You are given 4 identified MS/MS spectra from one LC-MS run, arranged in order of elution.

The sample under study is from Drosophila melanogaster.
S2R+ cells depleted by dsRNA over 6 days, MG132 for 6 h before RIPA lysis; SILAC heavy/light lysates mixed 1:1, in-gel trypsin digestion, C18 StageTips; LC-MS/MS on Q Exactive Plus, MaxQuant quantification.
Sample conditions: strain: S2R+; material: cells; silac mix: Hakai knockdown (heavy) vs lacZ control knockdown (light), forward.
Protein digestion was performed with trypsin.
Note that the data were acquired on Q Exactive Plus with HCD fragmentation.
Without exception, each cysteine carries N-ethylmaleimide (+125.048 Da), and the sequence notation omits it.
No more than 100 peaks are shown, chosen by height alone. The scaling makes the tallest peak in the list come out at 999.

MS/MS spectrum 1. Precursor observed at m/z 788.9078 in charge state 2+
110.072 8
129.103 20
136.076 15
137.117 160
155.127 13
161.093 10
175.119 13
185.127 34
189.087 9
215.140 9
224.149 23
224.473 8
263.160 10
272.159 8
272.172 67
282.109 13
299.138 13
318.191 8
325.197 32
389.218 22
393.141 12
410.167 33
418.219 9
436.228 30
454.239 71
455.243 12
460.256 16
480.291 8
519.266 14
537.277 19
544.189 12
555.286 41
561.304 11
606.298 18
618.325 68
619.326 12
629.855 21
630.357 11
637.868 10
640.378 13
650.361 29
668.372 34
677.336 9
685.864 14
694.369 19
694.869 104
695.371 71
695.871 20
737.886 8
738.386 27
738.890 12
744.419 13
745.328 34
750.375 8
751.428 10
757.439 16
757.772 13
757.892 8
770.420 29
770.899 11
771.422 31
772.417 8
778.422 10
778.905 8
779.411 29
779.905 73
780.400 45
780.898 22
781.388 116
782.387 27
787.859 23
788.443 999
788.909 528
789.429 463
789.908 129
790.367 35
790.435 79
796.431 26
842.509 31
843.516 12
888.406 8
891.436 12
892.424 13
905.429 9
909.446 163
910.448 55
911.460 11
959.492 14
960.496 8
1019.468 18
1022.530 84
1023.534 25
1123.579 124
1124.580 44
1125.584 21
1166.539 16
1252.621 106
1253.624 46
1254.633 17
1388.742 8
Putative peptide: TSK[Label:13C(6)15N(2)]ETIQYGTAGFR[Label:13C(6)15N(4)]
Posterior probability: 0.99
Formula: C56[13C]12H107N13[15N]6O23
Species: Drosophila melanogaster
Order not fixed by the main ion series: G12-F13
Peaks accounted for:
136.08 imm(Y)
161.09 a2
185.13 y1
189.09 b2
215.14 TI internal
224.15 SK[Label:13C(6)15N(2)] internal
325.20 b3
389.22 y3
436.23 b4-H2O
454.24 b4
455.24 b4 M+1
460.26 y4
480.29 K[Label:13C(6)15N(2)]ETI internal
537.28 b5-H2O
555.29 b5
561.30 y5
618.33 y6
619.33 y6 M+1
640.38 a6
650.36 b6-H2O
668.37 b6
685.86 y12-H2O++
694.87 y12++
695.37 y12++ M+1
695.87 y12++ M+2
738.39 y13++
738.89 y13++ M+1
778.42 b7-H2O
779.41 b7-NH3
779.91 p-H2O++
780.40 p-H2O++ M+1
780.90 p-H2O++ M+2
781.39 y7
782.39 y7 M+1
788.91 p++
796.43 b7
891.44 y8-H2O
892.42 y8-NH3
909.45 y8
910.45 y8 M+1
911.46 y8 M+2
959.49 b8
960.50 b8 M+1
1022.53 y9
1023.53 y9 M+1
1123.58 y10
1124.58 y10 M+1
1125.58 y10 M+2
1252.62 y11
1253.62 y11 M+1
1254.63 y11 M+2
1388.74 y12

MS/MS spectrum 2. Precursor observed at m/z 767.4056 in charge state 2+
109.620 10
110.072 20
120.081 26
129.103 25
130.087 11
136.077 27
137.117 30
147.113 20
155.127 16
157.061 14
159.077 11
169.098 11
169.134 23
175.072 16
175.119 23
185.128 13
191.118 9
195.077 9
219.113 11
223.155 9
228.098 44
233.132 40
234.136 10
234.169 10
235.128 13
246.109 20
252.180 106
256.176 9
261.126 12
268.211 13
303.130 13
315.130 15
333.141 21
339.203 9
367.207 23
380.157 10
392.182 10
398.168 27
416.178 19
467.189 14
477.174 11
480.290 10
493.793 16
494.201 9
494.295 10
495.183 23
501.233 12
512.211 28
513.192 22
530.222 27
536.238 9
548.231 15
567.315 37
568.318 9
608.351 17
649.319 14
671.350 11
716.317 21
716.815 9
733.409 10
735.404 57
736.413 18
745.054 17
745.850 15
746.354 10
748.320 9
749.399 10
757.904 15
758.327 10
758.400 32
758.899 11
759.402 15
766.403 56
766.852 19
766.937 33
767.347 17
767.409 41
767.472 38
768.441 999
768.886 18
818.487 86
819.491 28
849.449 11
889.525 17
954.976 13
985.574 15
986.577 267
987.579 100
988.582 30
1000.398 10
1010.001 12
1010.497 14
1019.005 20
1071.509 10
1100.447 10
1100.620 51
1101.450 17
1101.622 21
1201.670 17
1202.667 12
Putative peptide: SSASTNPAPIQIDPK[Label:13C(6)15N(2)]
Posterior probability: 0.99
Formula: C59[13C]6H108N16[15N]2O24
Species: Drosophila melanogaster
Order not fixed by the main ion series: P9-I10
Peaks accounted for:
137.12 y1-H2O
155.13 y1
157.06 b2-H2O
159.08 SA internal
169.10 PA internal
175.07 b2
228.10 b3-H2O
234.17 y2-H2O
246.11 b3
252.18 y2
303.13 STN internal
315.13 b4-H2O
333.14 b4
339.20 PIQ internal
367.21 y3
416.18 b5-H2O
480.29 y4
493.79 y9++
494.30 y9++ M+1
530.22 b6-H2O
548.23 b6
567.32 PIQID internal
568.32 PIQID internal M+1
608.35 y5
716.32 b8
758.40 p-H2O++
758.90 p-H2O++ M+1
759.40 p-H2O++ M+2
767.41 p++
818.49 y7
819.49 y7 M+1
889.53 y8
986.58 y9
987.58 y9 M+1
988.58 y9 M+2
1100.62 y10
1101.62 y10 M+1
1201.67 y11
1202.67 y11 M+1

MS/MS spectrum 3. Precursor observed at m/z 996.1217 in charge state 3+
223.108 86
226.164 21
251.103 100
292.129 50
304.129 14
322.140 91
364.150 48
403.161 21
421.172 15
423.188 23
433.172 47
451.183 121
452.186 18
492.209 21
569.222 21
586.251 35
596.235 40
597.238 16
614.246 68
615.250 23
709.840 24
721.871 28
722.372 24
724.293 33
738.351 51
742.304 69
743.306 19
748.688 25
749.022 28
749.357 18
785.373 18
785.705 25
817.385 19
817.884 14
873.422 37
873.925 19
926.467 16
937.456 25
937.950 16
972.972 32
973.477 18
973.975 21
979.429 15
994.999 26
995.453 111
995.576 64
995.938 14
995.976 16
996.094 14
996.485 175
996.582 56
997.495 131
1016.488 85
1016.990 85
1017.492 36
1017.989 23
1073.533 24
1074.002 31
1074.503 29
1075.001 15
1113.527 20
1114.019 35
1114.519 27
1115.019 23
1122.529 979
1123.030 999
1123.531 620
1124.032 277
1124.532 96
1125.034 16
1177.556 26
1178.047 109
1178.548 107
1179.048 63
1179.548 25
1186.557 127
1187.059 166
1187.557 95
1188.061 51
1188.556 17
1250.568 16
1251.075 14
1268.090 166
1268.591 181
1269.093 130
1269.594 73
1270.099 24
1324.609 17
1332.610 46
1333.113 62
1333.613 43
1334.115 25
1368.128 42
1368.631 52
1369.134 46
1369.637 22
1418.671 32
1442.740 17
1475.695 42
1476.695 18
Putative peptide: SYAEYQPDSAQTSDERVQELQAENAR at M+1
Posterior probability: 0.99
Formula: C123H189N37O50
Order not fixed by the main ion series: S1-Y2, T12-D14, E15-R26
Peaks accounted for:
223.11 a2
251.10 b2
292.13 YQ internal
304.13 b3-H2O
322.14 b3
364.15 YAE internal
403.16 EYQ-H2O internal
421.17 EYQ internal
423.19 a4
433.17 b4-H2O
451.18 b4
452.19 b4 M+1
492.21 AEYQ internal
586.25 a5
596.24 b5-H2O
597.24 b5-H2O M+1
614.25 b5
615.25 b5 M+1
721.87 y12++
722.37 y12++ M+1
724.29 b6-H2O
742.30 b6
743.31 b6 M+1
873.42 y15++
873.93 y15++ M+1
937.46 y16++
937.95 y16++ M+1
972.97 y17++
973.48 y17++ M+1
973.98 y17++ M+2
1016.49 y18++
1016.99 y18++ M+1
1017.49 y18++ M+2
1017.99 y18++ M+3
1074.00 y19++
1074.50 y19++ M+1
1075.00 y19++ M+2
1113.53 y20-H2O++
1114.02 y20-NH3++
1114.52 y20-NH3++ M+1
1115.02 y20-NH3++ M+2
1122.53 y20++
1123.03 y20++ M+1
1123.53 y20++ M+2
1124.03 y20++ M+3
1177.56 y21-H2O++
1178.05 y21-NH3++
1178.55 y21-NH3++ M+1
1179.05 y21-NH3++ M+2
1179.55 y21-NH3++ M+3
1186.56 y21++
1187.06 y21++ M+1
1187.56 y21++ M+2
1188.06 y21++ M+3
1268.09 y22++
1268.59 y22++ M+1
1269.09 y22++ M+2
1269.59 y22++ M+3
1332.61 y23++
1333.11 y23++ M+1
1333.61 y23++ M+2
1334.12 y23++ M+3
1368.13 y24++
1368.63 y24++ M+1
1369.13 y24++ M+2
1369.64 y24++ M+3
1442.74 y12

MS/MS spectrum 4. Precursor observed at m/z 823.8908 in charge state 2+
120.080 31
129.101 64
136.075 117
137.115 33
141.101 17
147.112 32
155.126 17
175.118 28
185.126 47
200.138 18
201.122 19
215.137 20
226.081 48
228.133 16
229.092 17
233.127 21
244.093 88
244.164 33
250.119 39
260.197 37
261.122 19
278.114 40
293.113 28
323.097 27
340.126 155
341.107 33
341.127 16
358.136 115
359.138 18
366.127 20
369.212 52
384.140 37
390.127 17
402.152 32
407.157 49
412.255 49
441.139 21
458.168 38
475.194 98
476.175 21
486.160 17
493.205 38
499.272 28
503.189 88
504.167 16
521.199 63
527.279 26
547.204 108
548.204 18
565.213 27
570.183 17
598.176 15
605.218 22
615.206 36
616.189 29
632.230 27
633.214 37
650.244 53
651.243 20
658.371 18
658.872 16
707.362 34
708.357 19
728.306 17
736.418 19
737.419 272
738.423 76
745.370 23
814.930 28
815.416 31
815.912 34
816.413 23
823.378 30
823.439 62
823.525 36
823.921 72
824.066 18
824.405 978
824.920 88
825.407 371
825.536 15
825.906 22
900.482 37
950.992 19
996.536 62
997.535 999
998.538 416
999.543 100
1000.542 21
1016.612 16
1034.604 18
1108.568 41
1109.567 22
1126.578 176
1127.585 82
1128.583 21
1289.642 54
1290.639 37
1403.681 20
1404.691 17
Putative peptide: ENNYEPYPLDQVR[Label:13C(6)15N(4)]
Posterior probability: 0.99
Formula: C66[13C]6H105N15[15N]4O25
Order not fixed by the main ion series: E1-N2, P8-L9, Q11-V12
Peaks accounted for:
136.08 imm(Y)
185.13 y1
200.14 QV-CO internal
226.08 b2-H2O
228.13 QV internal
229.09 NN internal
233.13 PY-CO internal
244.09 b2
250.12 NY-CO internal
261.12 PY internal
278.11 NY internal
293.11 YE internal
340.13 b3-H2O
341.11 b3-NH3
341.13 b3-H2O M+1
358.14 b3
359.14 b3 M+1
369.21 y6++
407.16 NYE internal
412.26 y3
493.21 a4
499.27 y8++
503.19 b4-H2O
521.20 b4
527.28 y4
632.23 b5-H2O
633.21 b5-NH3
650.24 b5
651.24 b5 M+1
737.42 y6
738.42 y6 M+1
900.48 y7
997.54 y8
998.54 y8 M+1
999.54 y8 M+2
1000.54 y8 M+3
1108.57 y9-H2O
1109.57 y9-H2O M+1
1126.58 y9
1127.59 y9 M+1
1128.58 y9 M+2
1289.64 y10
1290.64 y10 M+1
1403.68 y11
1404.69 y11 M+1